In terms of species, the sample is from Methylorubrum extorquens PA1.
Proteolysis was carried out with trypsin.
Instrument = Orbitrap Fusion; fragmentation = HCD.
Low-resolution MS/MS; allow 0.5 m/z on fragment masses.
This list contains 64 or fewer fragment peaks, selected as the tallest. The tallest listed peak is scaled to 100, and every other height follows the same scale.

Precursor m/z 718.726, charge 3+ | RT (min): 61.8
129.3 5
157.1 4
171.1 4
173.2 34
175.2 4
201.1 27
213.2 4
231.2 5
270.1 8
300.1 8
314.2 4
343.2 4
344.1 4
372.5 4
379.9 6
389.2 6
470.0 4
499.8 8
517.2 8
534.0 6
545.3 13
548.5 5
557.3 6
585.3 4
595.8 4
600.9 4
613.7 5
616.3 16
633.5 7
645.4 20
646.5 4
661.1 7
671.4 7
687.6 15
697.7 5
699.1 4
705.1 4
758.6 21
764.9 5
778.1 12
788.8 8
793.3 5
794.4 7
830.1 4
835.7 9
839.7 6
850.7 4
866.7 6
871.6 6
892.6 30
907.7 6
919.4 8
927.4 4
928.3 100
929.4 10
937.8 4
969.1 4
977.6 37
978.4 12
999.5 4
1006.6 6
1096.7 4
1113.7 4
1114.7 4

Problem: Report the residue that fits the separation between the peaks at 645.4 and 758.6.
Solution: gap=113.2; residue=leucine or isoleucine (L/I); residue mass=113.1

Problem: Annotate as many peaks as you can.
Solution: 175.2 (y1); 389.2 (y3); 517.2 (y4); 645.4 (y5); 758.6 (y6); 778.1 (y13^2); 835.7 (y14^2); 892.6 (y15^2); 977.6 (y17^2); 201.1 (b2); 300.1 (b3); 999.5 (b9); 1113.7 (b10); 157.1 (y1-18); 173.2 (a2); 928.3 (y16^2 or y8); 646.5 (y5 isotope)

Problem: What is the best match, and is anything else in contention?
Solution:
#1 SLVANDDRQNIGILQQTLR (0.99)